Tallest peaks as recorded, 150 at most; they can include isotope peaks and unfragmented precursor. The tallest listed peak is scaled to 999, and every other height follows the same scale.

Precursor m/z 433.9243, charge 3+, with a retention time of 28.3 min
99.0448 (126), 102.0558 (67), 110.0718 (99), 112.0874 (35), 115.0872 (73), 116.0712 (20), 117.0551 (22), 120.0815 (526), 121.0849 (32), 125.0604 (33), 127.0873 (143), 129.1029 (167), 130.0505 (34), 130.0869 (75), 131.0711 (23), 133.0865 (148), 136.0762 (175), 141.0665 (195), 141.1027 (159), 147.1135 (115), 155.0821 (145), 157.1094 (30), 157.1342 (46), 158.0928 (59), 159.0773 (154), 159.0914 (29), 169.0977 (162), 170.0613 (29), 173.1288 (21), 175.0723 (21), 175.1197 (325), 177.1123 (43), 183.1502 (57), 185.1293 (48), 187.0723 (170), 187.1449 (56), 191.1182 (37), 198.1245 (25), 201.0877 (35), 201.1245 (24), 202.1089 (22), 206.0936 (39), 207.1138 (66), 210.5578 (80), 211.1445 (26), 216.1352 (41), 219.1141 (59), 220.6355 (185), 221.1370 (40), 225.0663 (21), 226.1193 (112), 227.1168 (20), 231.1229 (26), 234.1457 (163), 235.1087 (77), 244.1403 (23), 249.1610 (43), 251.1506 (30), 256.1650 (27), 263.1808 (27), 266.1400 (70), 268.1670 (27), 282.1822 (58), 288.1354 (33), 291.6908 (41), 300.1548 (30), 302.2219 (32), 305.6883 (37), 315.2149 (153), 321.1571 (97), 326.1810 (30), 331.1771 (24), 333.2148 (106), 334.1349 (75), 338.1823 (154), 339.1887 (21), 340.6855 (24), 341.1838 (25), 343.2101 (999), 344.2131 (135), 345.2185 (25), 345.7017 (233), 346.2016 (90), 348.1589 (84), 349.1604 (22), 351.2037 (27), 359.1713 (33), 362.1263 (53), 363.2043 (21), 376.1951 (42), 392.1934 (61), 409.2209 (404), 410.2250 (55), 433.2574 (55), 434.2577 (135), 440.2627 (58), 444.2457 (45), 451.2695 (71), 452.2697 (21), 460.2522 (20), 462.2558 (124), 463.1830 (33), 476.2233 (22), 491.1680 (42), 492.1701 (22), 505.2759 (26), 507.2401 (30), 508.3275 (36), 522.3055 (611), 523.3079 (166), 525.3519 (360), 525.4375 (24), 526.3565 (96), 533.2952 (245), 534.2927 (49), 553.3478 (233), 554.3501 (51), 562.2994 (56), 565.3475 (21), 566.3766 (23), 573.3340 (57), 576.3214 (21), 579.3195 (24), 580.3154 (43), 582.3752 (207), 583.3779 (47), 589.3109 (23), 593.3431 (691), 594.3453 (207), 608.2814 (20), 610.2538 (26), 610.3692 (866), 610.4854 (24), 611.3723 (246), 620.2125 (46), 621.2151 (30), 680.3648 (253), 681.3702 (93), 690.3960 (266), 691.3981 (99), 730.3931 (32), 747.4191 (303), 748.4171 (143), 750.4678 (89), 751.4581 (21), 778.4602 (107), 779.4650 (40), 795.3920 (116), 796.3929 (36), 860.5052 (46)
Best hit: RSVPLGPALAYR (0.99)
Chemical formula: C59H98N18O15
Precursor mass error: +4.0 ppm
Share of listed intensity explained: 63%
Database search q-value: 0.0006
Protein match: Alpha-2-HS-glycoprotein (AHSG, A0A384D8Z2)
Measured neutral mass: 1298.751 Da
Peptide ends: one end was not made by the enzyme
Order taken from the database: R1-S2
Assigned peaks:
ion	m/z
b3	343.2101
b6	610.3692
y5	593.3431
y4	522.3055
y3	409.2209
a5	525.3519
y1	175.1197
y7	747.4191
y6	690.3960
b6 iso1	611.3723
y6²⁺	345.7017
b5	553.3478
y5 iso1	594.3453
a6	582.3752
b4²⁺	220.6355
immonium Y	136.0762
y4 iso1	523.3079
internal-PA	169.0977
internal-PA-CO	141.1027
y2	338.1823
a3	315.2149
internal-GP	155.0821
internal-GP-CO	127.0873
y7 iso1	748.4171
b3 iso1	344.2131
internal-GPA	226.1193
b8	778.4602
y6 iso1	691.3981
y2-NH3	321.1571
a5 iso1	526.3565
y6²⁺ iso1	346.2016
a8	750.4678
internal-AY	235.1087
internal-AY-CO	207.1138
y3-NH3	392.1934
y1-NH3	158.0928
b4	440.2627
internal-PAL	282.1822
internal-PL-CO	183.1502
y3 iso1	410.2250
b5 iso1	554.3501
internal-AL	185.1293
a6 iso1	583.3779
internal-AL-CO	157.1342
y8	860.5052
b8 iso1	779.4650
b4²⁺ iso1	221.1370
b6²⁺	305.6883
immonium R-NH3	112.0874
y7-NH3	730.3931
y1-H2O	157.1094
b3-NH3	326.1810
internal-ALA	256.1650
internal-PLG	268.1670
y4-NH3	505.2759
internal-PL	211.1445
b3 iso2	345.2185
b2	244.1403
y5-NH3	576.3214
y2 iso1	339.1887
b2-NH3	227.1168

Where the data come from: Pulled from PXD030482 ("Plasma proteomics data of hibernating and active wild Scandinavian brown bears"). The biological source of the sample is Ursus arctos arctos. Sample conditions: material: blood plasma (EDTA); extract: 50K MWCO filter permeate. The peptides result from digestion with trypsin. Precursors were fragmented using HCD; instrument: Q Exactive HF.